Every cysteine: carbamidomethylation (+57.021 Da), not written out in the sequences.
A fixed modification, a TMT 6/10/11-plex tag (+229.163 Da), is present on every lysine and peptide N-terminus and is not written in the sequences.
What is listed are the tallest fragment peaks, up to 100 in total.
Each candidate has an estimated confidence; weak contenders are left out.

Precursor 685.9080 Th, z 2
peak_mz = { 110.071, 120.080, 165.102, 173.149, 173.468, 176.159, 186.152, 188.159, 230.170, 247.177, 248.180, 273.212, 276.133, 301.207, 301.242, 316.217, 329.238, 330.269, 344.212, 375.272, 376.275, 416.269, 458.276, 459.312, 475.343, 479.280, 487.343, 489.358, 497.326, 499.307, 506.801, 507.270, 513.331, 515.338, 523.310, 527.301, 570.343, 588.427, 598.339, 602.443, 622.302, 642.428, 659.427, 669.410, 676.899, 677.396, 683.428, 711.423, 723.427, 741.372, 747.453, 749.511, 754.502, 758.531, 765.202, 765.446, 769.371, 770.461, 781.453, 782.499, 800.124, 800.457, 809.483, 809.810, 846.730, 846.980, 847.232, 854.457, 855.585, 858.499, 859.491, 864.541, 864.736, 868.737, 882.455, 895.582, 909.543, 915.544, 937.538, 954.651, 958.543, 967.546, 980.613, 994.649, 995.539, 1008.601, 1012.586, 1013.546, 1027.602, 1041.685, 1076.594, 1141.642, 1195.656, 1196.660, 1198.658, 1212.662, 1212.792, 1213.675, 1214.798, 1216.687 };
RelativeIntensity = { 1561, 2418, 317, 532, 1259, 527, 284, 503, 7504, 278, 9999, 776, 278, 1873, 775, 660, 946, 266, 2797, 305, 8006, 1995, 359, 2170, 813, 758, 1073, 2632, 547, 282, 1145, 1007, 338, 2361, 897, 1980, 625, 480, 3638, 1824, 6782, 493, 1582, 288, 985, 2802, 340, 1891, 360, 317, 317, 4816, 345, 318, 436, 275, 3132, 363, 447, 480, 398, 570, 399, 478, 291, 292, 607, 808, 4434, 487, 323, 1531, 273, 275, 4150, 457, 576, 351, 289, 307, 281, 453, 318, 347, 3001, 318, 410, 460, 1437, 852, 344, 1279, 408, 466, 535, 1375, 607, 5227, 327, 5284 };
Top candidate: NYDFLIK
Conf.: very strong, 99%
Error: +0.2 ppm | Bonds covered: 6 of 6 | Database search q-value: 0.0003 | Protein's organism: Chaetomium thermophilum
Ions assigned: [(376.275, "y1+"), (489.358, "y2+"), (602.443, "y3+"), (749.511, "y4+"), (864.541, "y5+"), (1027.602, "y6+"), (344.212, "b1+"), (622.302, "b3+"), (769.371, "b4+"), (882.455, "b5+"), (995.539, "b6+"), (316.217, "a1+"), (479.280, "a2+"), (741.372, "a4+"), (854.457, "a5+"), (967.546, "a6+"), (676.899, "p-H2O++"), (677.396, "p-NH3++"), (120.080, "F immonium"), (230.170, "cleaved tag")]

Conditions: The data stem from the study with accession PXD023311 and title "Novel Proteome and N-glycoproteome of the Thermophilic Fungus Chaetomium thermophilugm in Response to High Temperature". Origin (species): Thermochaetoides thermophila. Mycelium ground in liquid nitrogen, phenol extraction, trypsin digestion, TMT-10plex labelling, high-pH reversed-phase fractionation; HILIC glycopeptide enrichment with PNGase F deglycosylation; nanoLC-MS/MS data-dependent acquisition on Orbitrap. Conditions of this sample: strain: CGMCC 3.17990; material: mycelium; medium: CCM medium; time: 3 days growth; temperature: 30, 50 and 55 °C mixed in one TMT set; fraction: 13. Proteins were digested with trypsin. Fragment spectra were generated by HCD and measured on Q Exactive Plus.